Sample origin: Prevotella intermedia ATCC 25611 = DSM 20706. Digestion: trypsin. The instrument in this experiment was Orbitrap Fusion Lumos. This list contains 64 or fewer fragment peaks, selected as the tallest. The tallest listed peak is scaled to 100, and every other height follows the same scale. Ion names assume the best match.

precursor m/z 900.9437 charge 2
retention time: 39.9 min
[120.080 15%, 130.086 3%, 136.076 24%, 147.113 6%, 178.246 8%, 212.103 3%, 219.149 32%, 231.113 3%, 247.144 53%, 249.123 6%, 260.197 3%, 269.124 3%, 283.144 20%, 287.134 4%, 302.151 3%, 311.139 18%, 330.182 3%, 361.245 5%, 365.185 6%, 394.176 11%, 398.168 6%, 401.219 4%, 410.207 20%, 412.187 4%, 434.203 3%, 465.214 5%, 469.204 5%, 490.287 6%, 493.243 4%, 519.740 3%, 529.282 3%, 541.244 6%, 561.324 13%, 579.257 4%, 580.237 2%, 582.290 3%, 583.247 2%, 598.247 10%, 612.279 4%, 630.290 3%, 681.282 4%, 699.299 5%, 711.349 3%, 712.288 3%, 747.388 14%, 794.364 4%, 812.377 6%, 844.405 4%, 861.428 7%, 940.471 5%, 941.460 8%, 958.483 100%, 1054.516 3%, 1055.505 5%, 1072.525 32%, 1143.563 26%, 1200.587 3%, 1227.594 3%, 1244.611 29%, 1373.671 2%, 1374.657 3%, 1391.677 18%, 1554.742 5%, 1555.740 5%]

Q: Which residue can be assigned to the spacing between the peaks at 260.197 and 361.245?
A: The difference is 101.048, which corresponds to threonine (T), residue mass 101.048.

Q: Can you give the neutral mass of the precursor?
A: 1799.873 Da. Working: subtract the proton mass 1.00728 from the m/z, then multiply by 2.

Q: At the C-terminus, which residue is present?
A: Lysine (K).

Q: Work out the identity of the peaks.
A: 147.113 (y1), 260.197 (y2), 361.245 (y3), 490.287 (y4), 561.324 (y5), 747.388 (y7), 861.428 (y8), 958.483 (y9), 1072.525 (y10), 1143.563 (y11), 1244.611 (y12), 1391.677 (y13), 1554.742 (y14), 247.144 (b2), 410.207 (b3), 130.086 (y1-NH3), 844.405 (y8-NH3), 941.460 (y9-NH3), 1055.505 (y10-NH3), 1227.594 (y12-NH3), 1373.671 (y13-H2O), 1374.657 (y13-NH3), 711.349 (b6-H2O), 219.149 (a2), 212.103 (internal NP), 231.113 (internal FT-H2O), 249.123 (internal FT), 269.124 (internal PNG), 283.144 (internal FY-CO), 287.134 (internal TAN), 311.139 (internal FY), 394.176 (internal YFT-H2O), 398.168 (internal PNGE), 412.187 (internal YFT), 434.203 (internal FTAN), 469.204 (internal PNGEA), 598.247 (internal PNGEAE), 120.080 (imm F), 136.076 (imm Y), 1555.740 (y14+i)

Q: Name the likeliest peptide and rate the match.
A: VFYFTANPNGEAETIK
Posterior probability: 0.99

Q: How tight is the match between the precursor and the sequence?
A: By calculation the m/z is 900.9438, which means an error of -0.1 ppm.

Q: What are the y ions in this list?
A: y1, y2, y3, y4, y5, y7, y8, y9, y10, y11, y12, y13 and y14.

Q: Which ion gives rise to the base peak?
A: The ion y9 gives the peak at m/z 958.483; it corresponds to the last 9 residues (PNGEAETIK), charge 1+.